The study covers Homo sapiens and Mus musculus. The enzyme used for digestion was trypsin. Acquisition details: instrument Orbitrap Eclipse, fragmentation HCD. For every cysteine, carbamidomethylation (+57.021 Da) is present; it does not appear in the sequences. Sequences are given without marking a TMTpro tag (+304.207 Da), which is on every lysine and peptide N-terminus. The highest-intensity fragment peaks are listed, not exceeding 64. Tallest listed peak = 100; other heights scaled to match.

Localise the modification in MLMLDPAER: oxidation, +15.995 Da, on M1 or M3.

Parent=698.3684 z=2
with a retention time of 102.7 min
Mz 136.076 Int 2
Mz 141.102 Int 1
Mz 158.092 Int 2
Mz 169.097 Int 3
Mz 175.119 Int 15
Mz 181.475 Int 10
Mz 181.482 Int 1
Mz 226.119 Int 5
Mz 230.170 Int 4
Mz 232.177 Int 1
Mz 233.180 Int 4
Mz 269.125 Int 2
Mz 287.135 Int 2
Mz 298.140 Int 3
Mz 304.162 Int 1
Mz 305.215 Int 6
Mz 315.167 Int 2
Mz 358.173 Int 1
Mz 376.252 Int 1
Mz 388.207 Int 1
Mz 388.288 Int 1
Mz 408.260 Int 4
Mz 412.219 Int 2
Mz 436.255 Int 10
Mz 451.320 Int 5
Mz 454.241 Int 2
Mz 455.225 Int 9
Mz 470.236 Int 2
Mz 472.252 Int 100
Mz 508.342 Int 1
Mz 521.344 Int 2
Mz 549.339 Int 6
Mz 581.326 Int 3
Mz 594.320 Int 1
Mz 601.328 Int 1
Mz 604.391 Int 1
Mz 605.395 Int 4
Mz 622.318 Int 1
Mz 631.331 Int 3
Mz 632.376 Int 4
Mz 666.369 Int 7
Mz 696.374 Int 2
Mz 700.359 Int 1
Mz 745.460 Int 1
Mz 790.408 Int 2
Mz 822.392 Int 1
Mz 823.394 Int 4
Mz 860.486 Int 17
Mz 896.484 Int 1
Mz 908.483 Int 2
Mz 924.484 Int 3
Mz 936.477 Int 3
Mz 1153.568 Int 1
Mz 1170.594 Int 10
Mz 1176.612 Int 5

It is on M3, making the peptide MLM[+15.9949]LDPAER. The ion evidence from b1 at 436.255 and b2 at 549.339 matches a modified M3 and not a modification on M1.

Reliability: 0.99
Identified fragments:
y4	472.25
b5-CH4SO	860.49
y1	175.12
b1	436.26
y4-NH3	455.23
p-CH4SO++	666.37
b2	549.34
cleaved tag	305.22
a1	408.26
b3-CH4SO	632.38
int(PAE)	298.14
b5	924.48
int(PA)	169.10
a2	521.34
y4-H2O	454.24
y2-NH3	287.14
b3	696.37
y1-NH3	158.09
b4-CH4SO	745.46
y8-CH4SO	896.48
int(PA-CO)	141.10
y3-NH3	358.17
y6	700.36
y2	304.16